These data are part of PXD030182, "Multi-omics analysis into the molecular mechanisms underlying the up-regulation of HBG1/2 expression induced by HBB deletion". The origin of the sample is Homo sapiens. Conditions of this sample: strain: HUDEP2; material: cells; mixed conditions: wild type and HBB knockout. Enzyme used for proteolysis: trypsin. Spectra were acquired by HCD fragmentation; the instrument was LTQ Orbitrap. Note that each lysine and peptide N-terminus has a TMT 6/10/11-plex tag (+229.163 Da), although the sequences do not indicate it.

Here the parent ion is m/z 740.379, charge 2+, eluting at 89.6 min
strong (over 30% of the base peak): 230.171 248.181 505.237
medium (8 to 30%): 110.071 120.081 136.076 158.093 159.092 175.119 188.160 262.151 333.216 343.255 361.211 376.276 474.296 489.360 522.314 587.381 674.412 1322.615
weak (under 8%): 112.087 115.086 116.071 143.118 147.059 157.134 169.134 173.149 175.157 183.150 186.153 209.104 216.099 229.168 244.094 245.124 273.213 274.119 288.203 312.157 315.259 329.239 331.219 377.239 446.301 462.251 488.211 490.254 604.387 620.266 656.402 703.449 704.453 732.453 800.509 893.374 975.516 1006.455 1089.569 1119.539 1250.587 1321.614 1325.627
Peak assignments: {"112.087": "imm. R-NH3", "158.093": "y1-NH3", "159.092": "imm. W", "175.119": "y1", "230.171": "tag ion", "244.094": "GGE internal", "245.124": "y2-NH3", "262.151": "y2", "333.216": "a1", "361.211": "b1", "446.301": "a2", "474.296": "b2", "488.211": "y5-NH3", "505.237": "y5", "587.381": "b3", "620.266": "y6", "656.402": "b4-H2O", "674.412": "b4", "893.374": "y8", "975.516": "b6", "1006.455": "y9", "1089.569": "b8", "1119.539": "y10"}
Sequences that fit: {"MLLSWDGGESR": "99%"}
Mods: only the fixed ones | Chemical formula: C61[13C]4H103N16[15N]O20S | Protein match: Protein FAM91A1 (FAM91A1, Q658Y4) | Species: Homo sapiens | Precursor neutral mass: 1478.743 Da